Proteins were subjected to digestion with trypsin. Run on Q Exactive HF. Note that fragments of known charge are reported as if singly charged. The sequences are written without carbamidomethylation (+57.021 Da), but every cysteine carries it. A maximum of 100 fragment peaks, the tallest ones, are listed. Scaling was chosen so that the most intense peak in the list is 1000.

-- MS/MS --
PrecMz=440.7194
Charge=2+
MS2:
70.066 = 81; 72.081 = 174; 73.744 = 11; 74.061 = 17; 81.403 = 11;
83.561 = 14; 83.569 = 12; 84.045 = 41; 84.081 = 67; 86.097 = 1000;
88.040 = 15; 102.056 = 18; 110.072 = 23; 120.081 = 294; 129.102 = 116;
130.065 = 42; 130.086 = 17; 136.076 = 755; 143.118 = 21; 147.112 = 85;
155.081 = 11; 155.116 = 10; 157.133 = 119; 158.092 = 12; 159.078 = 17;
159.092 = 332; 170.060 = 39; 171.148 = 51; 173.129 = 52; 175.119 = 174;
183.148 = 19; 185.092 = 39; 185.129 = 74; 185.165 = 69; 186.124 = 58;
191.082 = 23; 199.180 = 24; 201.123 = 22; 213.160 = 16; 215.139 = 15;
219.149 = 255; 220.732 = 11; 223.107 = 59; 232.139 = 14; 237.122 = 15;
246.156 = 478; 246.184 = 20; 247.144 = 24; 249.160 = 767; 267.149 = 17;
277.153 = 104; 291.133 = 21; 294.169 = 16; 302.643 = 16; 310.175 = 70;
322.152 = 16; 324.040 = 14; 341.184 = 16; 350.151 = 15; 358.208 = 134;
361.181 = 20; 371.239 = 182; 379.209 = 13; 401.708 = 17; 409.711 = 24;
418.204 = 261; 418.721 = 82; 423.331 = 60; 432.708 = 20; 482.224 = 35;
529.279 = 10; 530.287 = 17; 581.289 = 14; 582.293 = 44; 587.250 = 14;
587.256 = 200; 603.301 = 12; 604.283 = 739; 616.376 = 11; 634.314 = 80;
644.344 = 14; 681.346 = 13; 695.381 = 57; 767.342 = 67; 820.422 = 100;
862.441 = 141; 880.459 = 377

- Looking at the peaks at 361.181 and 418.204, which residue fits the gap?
  Spacing 57.023 -> glycine (G), residue mass 57.021.

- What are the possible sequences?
  LYWGDAR - 0.99

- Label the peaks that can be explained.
  m/z 86.097: L/I immonium
m/z 249.160: a2
m/z 136.076: Y immonium
m/z 604.283: y5
m/z 246.156: y2
m/z 159.092: W immonium
m/z 418.204: y4
m/z 587.256: y5-17
m/z 175.119: y1
m/z 277.153: b2
m/z 767.342: y6
m/z 361.181: y3
m/z 302.643: y5^2
m/z 322.152: internal YW-28
m/z 88.040: D immonium
m/z 350.151: internal YW
m/z 158.092: y1-17

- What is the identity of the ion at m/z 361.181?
  That peak, m/z 361.181, is y3: the last 3 residues (DAR), charge 1+.